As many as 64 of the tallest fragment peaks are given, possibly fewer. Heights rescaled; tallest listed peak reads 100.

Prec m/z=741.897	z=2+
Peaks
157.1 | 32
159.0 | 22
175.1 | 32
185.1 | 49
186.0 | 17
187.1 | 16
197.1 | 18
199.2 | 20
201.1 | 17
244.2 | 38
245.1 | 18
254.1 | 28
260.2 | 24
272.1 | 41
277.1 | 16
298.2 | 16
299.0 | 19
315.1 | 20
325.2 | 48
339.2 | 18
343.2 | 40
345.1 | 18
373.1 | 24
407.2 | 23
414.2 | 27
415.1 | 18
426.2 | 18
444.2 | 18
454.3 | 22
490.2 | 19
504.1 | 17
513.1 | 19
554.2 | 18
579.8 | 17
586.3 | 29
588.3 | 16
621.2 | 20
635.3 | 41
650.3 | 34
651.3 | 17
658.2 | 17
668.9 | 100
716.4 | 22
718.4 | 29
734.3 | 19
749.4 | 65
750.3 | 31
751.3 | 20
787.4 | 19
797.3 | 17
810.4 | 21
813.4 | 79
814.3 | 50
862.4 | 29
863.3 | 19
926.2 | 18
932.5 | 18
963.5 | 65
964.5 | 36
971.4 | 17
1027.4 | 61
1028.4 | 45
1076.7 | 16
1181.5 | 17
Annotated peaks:
260.2  y2+ +LK
407.2  y3+ +M[+15.9949]
650.3  y5+ +NE
813.4  y6+ +Y
1027.4  y8+ +TI
185.1  b2+ +LA
272.1  b3+ +S
343.2  b4+ +A
1076.7  b10+
254.1  b3-H2O+
325.2  b4-H2O+
157.1  a2+
244.2  a3+
651.3  y5+ iso1
814.3  y6+ iso1
1028.4  y8+ iso1
Peptide: LASAITIYNEM[+15.9949]LK [secure, 99%]
Mods: oxidation on M11; Monoisotopic mass: 1481.7800 Da; Observed mass: 1481.779 Da; Residues whose order the peaks leave open: L1-A2, T6-I7, N9-E10, L12-K13

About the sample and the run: Biological source: Trichodesmium erythraeum IMS101. Sample conditions: strain: IMS101. enzyme=trypsin. Instrument: Orbitrap Fusion. Low-resolution MS/MS; allow 0.5 m/z on fragment masses.